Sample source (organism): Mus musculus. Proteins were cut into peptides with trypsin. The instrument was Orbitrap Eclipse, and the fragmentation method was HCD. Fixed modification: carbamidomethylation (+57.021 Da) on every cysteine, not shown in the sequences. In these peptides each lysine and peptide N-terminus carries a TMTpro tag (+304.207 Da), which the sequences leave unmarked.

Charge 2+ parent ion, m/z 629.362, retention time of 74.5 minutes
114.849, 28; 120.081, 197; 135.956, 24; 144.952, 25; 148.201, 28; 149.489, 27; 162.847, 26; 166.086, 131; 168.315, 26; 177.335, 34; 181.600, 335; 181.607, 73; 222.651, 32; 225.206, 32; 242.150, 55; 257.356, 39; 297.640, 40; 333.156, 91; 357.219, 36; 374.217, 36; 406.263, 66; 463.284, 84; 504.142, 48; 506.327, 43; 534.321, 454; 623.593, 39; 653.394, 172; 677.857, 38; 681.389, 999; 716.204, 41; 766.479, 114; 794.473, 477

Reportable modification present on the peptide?
No reportable modification.

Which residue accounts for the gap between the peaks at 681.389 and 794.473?
That is a gap of 113.084, so it matches leucine or isoleucine (L/I) (residue mass 113.084).

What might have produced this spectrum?
TGAFLLQGF
Posterior probability: 0.99

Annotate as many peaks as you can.
y1 (166.086); b1 (406.263); b2 (463.284); b3 (534.321); b4 (681.389); b5 (794.473); y3-H2O (333.156); a3 (506.327); a4 (653.394); a5 (766.479); int. LQ (242.150); imm F (120.081)

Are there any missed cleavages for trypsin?
None were missed.